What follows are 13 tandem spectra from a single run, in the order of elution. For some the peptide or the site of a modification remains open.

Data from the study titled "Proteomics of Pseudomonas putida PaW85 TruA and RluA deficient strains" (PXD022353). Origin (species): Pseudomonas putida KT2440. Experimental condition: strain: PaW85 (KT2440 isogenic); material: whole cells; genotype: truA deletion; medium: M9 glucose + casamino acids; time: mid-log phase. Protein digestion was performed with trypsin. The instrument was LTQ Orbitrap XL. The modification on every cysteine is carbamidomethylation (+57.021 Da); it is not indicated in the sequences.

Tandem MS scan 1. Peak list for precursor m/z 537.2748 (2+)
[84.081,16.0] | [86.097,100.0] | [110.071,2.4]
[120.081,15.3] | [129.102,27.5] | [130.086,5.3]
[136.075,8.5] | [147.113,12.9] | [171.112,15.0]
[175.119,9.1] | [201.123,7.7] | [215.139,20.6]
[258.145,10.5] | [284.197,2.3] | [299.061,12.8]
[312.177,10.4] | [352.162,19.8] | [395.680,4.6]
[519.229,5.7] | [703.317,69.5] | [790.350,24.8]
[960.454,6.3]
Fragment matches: 175.119 is y1, 519.229 is y4, 703.317 is y6, 352.162 is y6^2, 790.350 is y7, 395.680 is y7^2, 960.454 is y9, 171.112 is b2, 284.197 is b3, 201.123 is internal LS, 258.145 is internal GLS, 86.097 is imm L/I
Best candidate: IGLSPSPCSR
Posterior probability: 99%

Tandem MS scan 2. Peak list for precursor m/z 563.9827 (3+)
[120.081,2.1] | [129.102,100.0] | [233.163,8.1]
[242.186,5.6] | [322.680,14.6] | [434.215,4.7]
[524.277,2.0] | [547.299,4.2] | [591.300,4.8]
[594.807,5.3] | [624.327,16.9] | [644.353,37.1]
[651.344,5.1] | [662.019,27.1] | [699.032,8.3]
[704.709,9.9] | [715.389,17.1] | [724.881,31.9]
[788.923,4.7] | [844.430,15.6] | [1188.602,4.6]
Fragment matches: 434.215 is y3, 547.299 is y4, 644.353 is y5, 322.680 is y5^2, 715.389 is y6, 844.430 is y7, 1188.602 is y10, 594.807 is y10^2, 651.344 is y11^2, 724.881 is y12^2, 788.923 is y13^2, 242.186 is b2, 120.081 is imm F
Best candidate: IKFITDKEAPLMQR
Posterior probability: 99%

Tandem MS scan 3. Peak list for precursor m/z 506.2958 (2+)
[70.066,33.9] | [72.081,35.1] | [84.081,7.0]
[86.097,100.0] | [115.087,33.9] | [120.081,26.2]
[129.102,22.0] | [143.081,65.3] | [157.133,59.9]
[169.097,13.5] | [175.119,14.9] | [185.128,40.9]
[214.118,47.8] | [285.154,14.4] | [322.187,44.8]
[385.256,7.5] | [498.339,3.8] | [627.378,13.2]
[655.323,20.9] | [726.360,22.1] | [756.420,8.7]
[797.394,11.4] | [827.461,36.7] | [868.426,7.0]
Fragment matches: 175.119 is y1, 385.256 is y3, 498.339 is y4, 627.378 is y5, 756.420 is y6, 827.461 is y7, 185.128 is b2, 157.133 is a2, 70.066 is imm P, 86.097 is imm L/I
Best candidate: ALAEELPLR
Posterior probability: 99%

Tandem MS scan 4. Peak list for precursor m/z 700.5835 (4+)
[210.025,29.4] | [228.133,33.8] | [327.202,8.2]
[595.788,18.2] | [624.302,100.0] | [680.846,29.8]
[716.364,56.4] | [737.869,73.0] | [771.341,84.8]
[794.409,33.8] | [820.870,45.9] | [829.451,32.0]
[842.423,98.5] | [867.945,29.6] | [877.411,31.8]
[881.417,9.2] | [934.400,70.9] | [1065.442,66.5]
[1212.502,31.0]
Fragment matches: 842.423 is y8, 595.788 is y11^2, 624.302 is y12^2, 680.846 is y13^2, 737.869 is y14^2, 794.409 is y15^2, 867.945 is y16^2, 771.341 is b7, 934.400 is b8, 1065.442 is b9, 1212.502 is b10, 228.133 is internal LN
Best candidate: RQGANEDYMFLNLGPNHPSAHGAFR
Posterior probability: 90%

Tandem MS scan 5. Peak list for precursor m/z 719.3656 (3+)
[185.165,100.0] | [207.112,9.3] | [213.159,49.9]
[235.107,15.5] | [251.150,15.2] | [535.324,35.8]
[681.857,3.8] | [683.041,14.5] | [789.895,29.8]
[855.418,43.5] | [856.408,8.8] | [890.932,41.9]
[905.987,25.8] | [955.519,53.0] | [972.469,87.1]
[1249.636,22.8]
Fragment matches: 535.324 is y4, 1249.636 is y10, 681.857 is y11^2, 789.895 is y13^2, 855.418 is y14^2, 890.932 is y15^2, 972.469 is y16^2, 213.159 is b2, 185.165 is a2, 207.112 is internal YA-CO, 235.107 is internal YA
Best candidate: VLYAMSELGNDWNKPYKK
Posterior probability: 90%

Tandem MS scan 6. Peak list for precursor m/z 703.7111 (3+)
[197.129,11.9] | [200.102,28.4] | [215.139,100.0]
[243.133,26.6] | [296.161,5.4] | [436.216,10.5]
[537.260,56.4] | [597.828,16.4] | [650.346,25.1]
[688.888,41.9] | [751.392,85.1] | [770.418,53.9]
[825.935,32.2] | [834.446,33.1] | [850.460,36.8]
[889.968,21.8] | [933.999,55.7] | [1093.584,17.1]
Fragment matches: 436.216 is y4, 537.260 is y5, 650.346 is y6, 751.392 is y7, 850.460 is y8, 1093.584 is y10, 688.888 is y13^2, 770.418 is y14^2, 834.446 is y15^2, 933.999 is y17^2, 243.133 is b2, 825.935 is y15-NH3^2, 889.968 is y16-NH3^2, 296.161 is b3-H2O, 215.139 is a2, 200.102 is internal AQ
Best candidate: ELAQQYGLLDKVTITSSSR
Posterior probability: 99%

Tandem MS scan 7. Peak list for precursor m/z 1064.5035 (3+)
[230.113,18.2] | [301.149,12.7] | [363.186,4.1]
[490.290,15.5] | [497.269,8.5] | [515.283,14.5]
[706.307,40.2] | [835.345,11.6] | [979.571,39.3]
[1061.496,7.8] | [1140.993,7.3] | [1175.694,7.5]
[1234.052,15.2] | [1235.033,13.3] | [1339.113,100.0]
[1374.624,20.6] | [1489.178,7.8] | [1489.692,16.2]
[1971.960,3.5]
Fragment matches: 363.186 is y3, 706.307 is y6, 835.345 is y7, 1140.993 is y20^2, 1234.052 is y21^2, 1339.113 is y23^2, 1374.624 is y24^2, 1489.178 is y26^2, 515.283 is b5, 497.269 is b5-H2O, 230.113 is internal TQ, 301.149 is internal TQA, 1489.692 is y26^2 13C
Best candidate: TITQAPIWCSSDLRDGNQSLIEPMDSEK
Posterior probability: 90%

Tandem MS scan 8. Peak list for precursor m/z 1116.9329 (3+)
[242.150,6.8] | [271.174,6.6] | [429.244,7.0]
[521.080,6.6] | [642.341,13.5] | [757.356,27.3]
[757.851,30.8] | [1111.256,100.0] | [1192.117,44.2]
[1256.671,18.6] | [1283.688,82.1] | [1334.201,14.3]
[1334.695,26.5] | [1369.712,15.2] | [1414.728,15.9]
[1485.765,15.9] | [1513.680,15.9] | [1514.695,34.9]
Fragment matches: 429.244 is y4, 1283.688 is y11, 642.341 is y11^2, 1414.728 is y12, 1485.765 is y13, 1192.117 is y21^2, 1334.201 is y24^2, 1369.712 is y25^2, 242.150 is b2, 1111.256 is precursor-NH3^3, 1334.695 is y24^2 13C
Best candidate: QLIQQAGVKPGTEITLWAMPVQRPYNPNAK
Posterior probability: 45%
Could also be: QLLQQAGVKPGTEITLWAMPVQRPYNPNAK (45%)
The I/L forms fit the peaks equally well.

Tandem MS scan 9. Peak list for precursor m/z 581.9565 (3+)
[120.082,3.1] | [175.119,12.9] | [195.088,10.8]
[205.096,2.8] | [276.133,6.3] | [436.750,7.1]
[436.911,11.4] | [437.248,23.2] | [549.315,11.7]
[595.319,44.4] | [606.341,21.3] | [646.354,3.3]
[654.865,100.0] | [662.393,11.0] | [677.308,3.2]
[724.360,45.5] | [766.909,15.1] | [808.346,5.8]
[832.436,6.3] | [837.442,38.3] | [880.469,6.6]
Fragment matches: 175.119 is y1, 437.248 is y3, 595.319 is y5, 724.360 is y6, 837.442 is y7, 205.096 is b2, 276.133 is b3, 677.308 is b7, 808.346 is b8, 120.082 is imm F
Best candidate: FGAIAGCMVIEGTVYR
Posterior probability: 99%

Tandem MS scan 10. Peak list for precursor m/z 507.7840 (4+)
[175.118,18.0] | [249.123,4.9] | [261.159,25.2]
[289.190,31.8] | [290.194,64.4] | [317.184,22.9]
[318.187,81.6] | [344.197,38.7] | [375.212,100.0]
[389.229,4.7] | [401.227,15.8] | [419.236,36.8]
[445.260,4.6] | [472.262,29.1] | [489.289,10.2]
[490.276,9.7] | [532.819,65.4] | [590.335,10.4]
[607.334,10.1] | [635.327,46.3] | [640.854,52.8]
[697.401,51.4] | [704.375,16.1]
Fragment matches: 175.118 is y1, 532.819 is y8^2, 590.335 is y9^2, 640.854 is y10^2, 697.401 is y11^2, 375.212 is b3, 472.262 is b4, 635.327 is b5, 261.159 is y4-NH3^2, 607.334 is a5
Best candidate: RAFPYLTDLRQELHLR
Posterior probability: 90%

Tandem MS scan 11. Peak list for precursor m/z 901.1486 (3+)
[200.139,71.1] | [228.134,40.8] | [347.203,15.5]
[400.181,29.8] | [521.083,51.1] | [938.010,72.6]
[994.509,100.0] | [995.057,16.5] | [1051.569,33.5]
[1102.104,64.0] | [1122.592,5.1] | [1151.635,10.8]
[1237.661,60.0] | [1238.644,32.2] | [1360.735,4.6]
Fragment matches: 347.203 is y3, 994.509 is y10, 1122.592 is y11, 938.010 is y18^2, 1051.569 is y20^2, 1102.104 is y21^2, 1151.635 is y22^2, 1237.661 is y24^2, 228.134 is b2, 400.181 is b4, 200.139 is a2
Best candidate: NLGDVTNLANNVLQLKPHAAGVDTAR
Posterior probability: 90%

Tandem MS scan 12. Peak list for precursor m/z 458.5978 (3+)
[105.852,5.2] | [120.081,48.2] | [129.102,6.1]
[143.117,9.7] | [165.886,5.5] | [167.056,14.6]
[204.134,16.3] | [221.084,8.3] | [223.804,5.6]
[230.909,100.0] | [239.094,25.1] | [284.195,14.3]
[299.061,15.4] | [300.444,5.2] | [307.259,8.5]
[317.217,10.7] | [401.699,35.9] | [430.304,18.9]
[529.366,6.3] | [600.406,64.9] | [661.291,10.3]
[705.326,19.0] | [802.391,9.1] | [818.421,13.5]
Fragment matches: 204.134 is y2, 317.217 is y3, 430.304 is y4, 529.366 is y5, 600.406 is y6, 661.291 is b6, 129.102 is y1-H2O, 284.195 is internal IAV, 120.081 is imm F
Best candidate: AQFENAIAVLLGK
Posterior probability: 99%

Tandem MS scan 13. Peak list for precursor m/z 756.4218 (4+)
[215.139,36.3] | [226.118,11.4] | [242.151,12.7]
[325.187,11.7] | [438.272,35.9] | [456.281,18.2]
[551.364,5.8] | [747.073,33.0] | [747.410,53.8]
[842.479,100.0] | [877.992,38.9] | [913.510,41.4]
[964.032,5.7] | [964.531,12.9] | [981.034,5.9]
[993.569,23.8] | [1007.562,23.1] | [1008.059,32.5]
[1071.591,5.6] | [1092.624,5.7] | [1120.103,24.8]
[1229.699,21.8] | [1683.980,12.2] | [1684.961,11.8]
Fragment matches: 993.569 is y8, 1092.624 is y9, 1229.699 is y10, 1683.980 is y14, 842.479 is y14^2, 877.992 is y15^2, 913.510 is y16^2, 964.032 is y17^2, 1007.562 is y18^2, 1071.591 is y20^2, 1120.103 is y21^2, 747.073 is y21^3, 215.139 is b2, 456.281 is b5, 325.187 is b4-H2O, 438.272 is b5-H2O, 551.364 is b6-H2O, 226.118 is internal PGA, 242.151 is internal IAG, 747.410 is y21^3 13C, 964.531 is y17^2 13C, 1008.059 is y18^2 13C
Best candidate: TIAGLLGASPGASTAAPIMLHVLETVFKEK
Posterior probability: 90%